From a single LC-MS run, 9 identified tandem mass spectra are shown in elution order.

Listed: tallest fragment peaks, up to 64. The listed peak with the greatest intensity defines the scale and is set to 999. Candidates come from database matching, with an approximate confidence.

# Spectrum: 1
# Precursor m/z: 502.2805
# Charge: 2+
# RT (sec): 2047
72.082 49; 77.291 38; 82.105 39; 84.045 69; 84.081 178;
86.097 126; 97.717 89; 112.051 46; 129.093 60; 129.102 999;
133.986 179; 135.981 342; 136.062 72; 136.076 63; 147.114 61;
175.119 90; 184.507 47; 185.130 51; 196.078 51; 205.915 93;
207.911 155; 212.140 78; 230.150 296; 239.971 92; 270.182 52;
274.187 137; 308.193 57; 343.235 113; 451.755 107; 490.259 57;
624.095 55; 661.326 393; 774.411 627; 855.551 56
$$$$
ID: TKLGNSEVR
Estimated confidence: confident
Formula: C41H74N14O15
Measured neutral mass: 1002.546 Da
Order taken from the database: G4-N5, S6-E7
Assignments: 774.411 -> y7, 661.326 -> y6, 230.150 -> b2, 84.081 -> imm K-17, 274.187 -> y2, 86.097 -> imm L/I, 343.235 -> b3, 451.755 -> y8^2, 175.119 -> y1, 212.140 -> b2-18, 84.045 -> imm E-18, 490.259 -> y4, 72.082 -> imm V

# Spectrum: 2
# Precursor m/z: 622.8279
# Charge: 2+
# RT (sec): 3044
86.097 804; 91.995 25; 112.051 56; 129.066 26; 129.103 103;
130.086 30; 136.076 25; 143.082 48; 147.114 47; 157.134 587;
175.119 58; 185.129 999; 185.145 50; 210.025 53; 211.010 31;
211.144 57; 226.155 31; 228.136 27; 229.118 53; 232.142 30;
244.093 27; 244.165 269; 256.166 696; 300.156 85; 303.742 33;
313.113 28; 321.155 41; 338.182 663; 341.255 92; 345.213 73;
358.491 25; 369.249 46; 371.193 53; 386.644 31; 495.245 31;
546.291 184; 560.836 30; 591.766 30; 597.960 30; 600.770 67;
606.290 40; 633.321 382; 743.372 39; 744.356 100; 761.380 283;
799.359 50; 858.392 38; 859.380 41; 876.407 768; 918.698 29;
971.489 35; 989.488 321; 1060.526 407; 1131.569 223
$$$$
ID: IAAIQPNSTDSK
Estimated confidence: fairly confident
Formula: C52H89N15O20
Measured neutral mass: 1243.641 Da
Order taken from the database: Q5-S11
Assignments: 185.129 -> b2, 86.097 -> imm L/I, 876.407 -> y8, 256.166 -> b3, 157.134 -> a2, 1060.526 -> y10, 989.488 -> y9, 1131.569 -> y11, 129.103 -> y1-18, 341.255 -> a4, 143.082 -> internal AA, 147.114 -> y1, 369.249 -> b4, 859.380 -> y8-17, 858.392 -> y8-18, 971.489 -> y9-18, 495.245 -> y9^2, 130.086 -> y1-17

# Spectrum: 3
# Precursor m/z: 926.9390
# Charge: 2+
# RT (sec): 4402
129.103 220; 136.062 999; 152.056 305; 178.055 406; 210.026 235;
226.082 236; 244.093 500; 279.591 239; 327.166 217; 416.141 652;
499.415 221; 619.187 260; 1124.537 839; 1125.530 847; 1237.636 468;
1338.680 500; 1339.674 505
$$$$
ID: NEGDVTISNYNQNSAVK
Estimated confidence: fairly confident
Formula: C76H121N23O31
Measured neutral mass: 1851.863 Da
Order taken from the database: N1-E2, G3-D4, S8-K17
Assignments: 1124.537 -> y10, 416.141 -> b4, 1339.674 -> y12 13C, 244.093 -> b2, 1338.680 -> y12, 1237.636 -> y11, 226.082 -> b2-18, 129.103 -> y1-18

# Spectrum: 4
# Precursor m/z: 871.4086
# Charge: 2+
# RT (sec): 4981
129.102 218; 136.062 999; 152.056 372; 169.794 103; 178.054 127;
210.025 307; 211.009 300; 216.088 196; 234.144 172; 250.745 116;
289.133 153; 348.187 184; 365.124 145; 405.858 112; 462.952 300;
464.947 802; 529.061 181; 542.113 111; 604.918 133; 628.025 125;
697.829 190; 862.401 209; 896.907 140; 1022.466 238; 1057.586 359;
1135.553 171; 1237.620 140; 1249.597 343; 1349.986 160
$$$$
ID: GFC[+57.0215]KNIESESEINSK
Estimated confidence: fairly confident
Formula: C72H116N20O28S
Measured neutral mass: 1740.803 Da
Order taken from the database: G1-C3, E7-I12, S14-K15
Assignments: 1249.597 -> y11, 1022.466 -> y9, 129.102 -> y1-18, 862.401 -> parent-18^2, 697.829 -> b12^2, 348.187 -> y3, 234.144 -> y2, 1135.553 -> y10, 365.124 -> b3

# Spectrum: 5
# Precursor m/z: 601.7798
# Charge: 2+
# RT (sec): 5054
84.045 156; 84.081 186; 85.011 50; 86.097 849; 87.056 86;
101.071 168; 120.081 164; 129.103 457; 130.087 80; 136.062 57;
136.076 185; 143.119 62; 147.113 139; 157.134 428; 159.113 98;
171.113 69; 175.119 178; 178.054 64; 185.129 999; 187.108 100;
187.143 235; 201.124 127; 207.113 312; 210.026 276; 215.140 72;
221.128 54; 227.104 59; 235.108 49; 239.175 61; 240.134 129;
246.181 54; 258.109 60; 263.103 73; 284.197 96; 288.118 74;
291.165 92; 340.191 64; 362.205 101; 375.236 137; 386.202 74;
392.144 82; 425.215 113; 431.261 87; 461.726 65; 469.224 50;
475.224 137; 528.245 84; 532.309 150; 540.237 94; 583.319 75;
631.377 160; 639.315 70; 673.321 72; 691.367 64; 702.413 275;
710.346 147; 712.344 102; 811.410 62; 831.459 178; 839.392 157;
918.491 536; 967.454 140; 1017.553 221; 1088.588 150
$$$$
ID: FDEVKDMYR
Estimated confidence: fairly confident
Formula: C53H79N13O17S
Measured neutral mass: 1201.545 Da
Order taken from the database: K5-D6, M7-Y8
Assignments: 84.081 -> imm K-17, 136.076 -> imm Y, 175.119 -> y1, 120.081 -> imm F, 84.045 -> imm E-18, 712.344 -> y5, 528.245 -> y8^2, 392.144 -> b3, 263.103 -> b2, 461.726 -> y7-18^2, 811.410 -> y6, 469.224 -> y3, 235.108 -> a2
Apparently also in the isolation window: IAVSEAVTNAVK, charge 2, m/z 601.34; its peaks: 147.113 -> y1, 185.129 -> b2, 246.181 -> y2, 284.197 -> b3, 431.261 -> y4, 532.309 -> y5, 631.377 -> y6, 702.413 -> y7, 831.459 -> y8, 918.491 -> y9, 1017.553 -> y10, 1088.588 -> y11

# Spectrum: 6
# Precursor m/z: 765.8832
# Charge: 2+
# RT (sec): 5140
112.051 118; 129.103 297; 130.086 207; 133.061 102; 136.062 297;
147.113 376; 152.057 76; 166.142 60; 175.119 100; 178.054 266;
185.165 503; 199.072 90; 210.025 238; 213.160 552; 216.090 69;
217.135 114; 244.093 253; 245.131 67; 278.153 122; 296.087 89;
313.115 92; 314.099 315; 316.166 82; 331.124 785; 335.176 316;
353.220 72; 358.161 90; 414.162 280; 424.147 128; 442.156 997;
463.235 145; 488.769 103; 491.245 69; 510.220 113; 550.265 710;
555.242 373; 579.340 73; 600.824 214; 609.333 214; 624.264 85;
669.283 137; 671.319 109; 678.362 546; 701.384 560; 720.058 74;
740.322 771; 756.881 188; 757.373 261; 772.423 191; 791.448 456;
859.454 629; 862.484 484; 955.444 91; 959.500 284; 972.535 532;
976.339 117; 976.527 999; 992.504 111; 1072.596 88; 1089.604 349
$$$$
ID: [-17.0265]-QSDQLNALKSQGMK
Estimated confidence: confident
Formula: C63H107N19O23S
Measured neutral mass: 1529.752 Da
Order taken from the database: Q1-S2
Assignments: 976.527 -> y9, 442.156 -> b4, 331.124 -> internal SDQ, 740.322 -> b7, 550.265 -> y5, 678.362 -> y6, 862.484 -> y8, 791.448 -> y7, 147.113 -> y1, 555.242 -> b5, 1089.604 -> y10, 335.176 -> y3, 314.099 -> b3, 129.103 -> y1-18, 959.500 -> y9-17, 414.162 -> a4, 757.373 -> parent-17^2, 244.093 -> internal DQ, 600.824 -> y11-17^2, 609.333 -> y11^2, 130.086 -> y1-17, 756.881 -> parent-18^2, 463.235 -> y4, 669.283 -> b6, 424.147 -> b4-18, 278.153 -> y2, 488.769 -> y9^2, 313.115 -> internal SDQ-18, 199.072 -> b2, 296.087 -> b3-18, 1072.596 -> y10-17

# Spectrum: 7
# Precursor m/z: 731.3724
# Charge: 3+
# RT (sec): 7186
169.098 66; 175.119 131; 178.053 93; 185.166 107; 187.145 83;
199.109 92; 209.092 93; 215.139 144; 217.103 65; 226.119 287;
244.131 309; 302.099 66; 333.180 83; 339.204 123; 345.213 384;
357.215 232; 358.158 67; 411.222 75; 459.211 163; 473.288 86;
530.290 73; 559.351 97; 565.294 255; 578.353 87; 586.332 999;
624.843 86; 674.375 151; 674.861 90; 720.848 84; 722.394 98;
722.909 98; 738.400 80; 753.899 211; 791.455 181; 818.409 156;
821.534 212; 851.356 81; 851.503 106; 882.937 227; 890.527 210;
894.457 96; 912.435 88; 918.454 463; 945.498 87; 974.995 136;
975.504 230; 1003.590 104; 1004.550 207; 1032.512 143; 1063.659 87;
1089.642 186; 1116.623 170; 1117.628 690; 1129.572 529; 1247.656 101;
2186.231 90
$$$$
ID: DKIAEEGYDPEYGARPLIR
Estimated confidence: fairly confident
Formula: C97H150N26O32
Measured neutral mass: 2191.095 Da
Order taken from the database: D1-K2, G7-D9, P10-E11, Y12-I18
Assignments: 586.332 -> y10^2, 918.454 -> y16^2, 244.131 -> b2, 226.119 -> b2-18, 357.215 -> b3, 975.504 -> y17^2 13C, 882.937 -> y15^2, 753.899 -> y13^2, 818.409 -> y14^2, 974.995 -> y17^2, 175.119 -> y1, 339.204 -> b3-18, 473.288 -> y8^2, 411.222 -> b4-17

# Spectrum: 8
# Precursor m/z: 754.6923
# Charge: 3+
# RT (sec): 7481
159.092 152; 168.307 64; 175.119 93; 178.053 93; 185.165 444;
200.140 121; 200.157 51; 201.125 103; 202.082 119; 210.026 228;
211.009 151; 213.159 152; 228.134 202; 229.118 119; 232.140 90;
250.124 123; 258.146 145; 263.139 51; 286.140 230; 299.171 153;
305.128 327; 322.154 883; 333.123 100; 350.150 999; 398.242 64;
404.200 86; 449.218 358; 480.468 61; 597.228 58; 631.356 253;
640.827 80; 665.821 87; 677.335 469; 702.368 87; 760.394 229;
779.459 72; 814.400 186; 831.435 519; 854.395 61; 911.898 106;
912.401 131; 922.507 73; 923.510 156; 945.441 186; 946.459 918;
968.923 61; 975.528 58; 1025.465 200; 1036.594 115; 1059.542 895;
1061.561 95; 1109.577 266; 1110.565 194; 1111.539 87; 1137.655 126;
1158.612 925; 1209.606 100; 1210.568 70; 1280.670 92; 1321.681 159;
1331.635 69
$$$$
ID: VIGGIDDDFTANVMHPNQYR
Estimated confidence: fairly confident
Formula: C98H148N28O32S
Measured neutral mass: 2261.055 Da
Order taken from the database: V1-I2, G3-I5, D7-F9, T10-V13, P16-Y19
Assignments: 677.335 -> y5, 185.165 -> a2, 449.218 -> y3-17, 1025.465 -> y18^2, 945.441 -> y7, 814.400 -> y6, 213.159 -> b2, 912.401 -> y15^2 13C, 911.898 -> y15^2, 175.119 -> y1, 665.821 -> y11^2, 854.395 -> y14^2

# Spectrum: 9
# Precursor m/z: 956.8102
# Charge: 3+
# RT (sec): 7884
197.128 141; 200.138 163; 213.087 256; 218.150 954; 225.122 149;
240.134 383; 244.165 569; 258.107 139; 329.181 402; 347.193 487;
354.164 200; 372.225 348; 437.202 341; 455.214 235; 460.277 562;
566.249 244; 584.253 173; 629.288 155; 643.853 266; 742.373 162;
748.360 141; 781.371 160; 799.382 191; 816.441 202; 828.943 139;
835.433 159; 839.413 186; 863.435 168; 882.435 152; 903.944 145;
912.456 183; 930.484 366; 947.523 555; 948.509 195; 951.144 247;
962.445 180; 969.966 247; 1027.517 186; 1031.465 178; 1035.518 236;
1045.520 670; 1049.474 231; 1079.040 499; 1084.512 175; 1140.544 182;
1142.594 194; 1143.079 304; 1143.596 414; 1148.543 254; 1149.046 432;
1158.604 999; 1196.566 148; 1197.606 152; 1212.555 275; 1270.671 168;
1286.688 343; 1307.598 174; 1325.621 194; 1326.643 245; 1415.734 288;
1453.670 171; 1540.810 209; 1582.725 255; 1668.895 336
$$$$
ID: [-17.0265]-QLETEKSYSYLQEKLDNNEIIEAK
Estimated confidence: confident
Formula: C126H198N30O46
Measured neutral mass: 2867.409 Da
Order taken from the database: Q1-L2, N18-E19, A23-K24
Assignments: 1158.604 -> y10, 218.150 -> y2, 1045.520 -> y9, 460.277 -> y4, 1079.040 -> y18^2, 347.193 -> y3, 1149.046 -> b19^2 13C, 329.181 -> y3-18, 930.484 -> y8, 1286.688 -> y11, 437.202 -> b4-18, 1143.079 -> y19^2, 1415.734 -> y12, 1212.555 -> b10, 643.853 -> y11^2, 1582.725 -> b13, 1148.543 -> b19^2, 951.144 -> parent-17^3, 969.966 -> b16^2, 566.249 -> b5-18, 1035.518 -> y17^2, 455.214 -> b4, 1049.474 -> b9, 816.441 -> y7, 354.164 -> b3, 1325.621 -> b11, 799.382 -> b7, 1027.517 -> y9-18, 912.456 -> b15^2, 962.445 -> b8, 1031.465 -> b9-18, 1307.598 -> b11-18, 584.253 -> b5, 1453.670 -> b12, 200.138 -> y2-18, 781.371 -> b7-18, 225.122 -> b2, 1196.566 -> b20-17^2, 903.944 -> b15-17^2, 197.128 -> a2, 258.107 -> internal QE, 828.943 -> y14^2

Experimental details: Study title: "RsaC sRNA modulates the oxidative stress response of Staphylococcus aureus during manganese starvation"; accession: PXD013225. Species of origin: Staphylococcus aureus. The study examines how the atypical small RNA RsaC of Staphylococcus aureus controls the oxidative stress response, manganese import and nutritional immunity. Label-free proteomics compared cytoplasmic proteins of tested strains grown for 6 h in BHI or in manganese-depleted (chelex-treated) BHI with or without added MnCl2. Recorded for this sample: material: cytoplasmic proteins; method: label-free nanoLC-MS/MS. Peptides were generated by digestion with trypsin.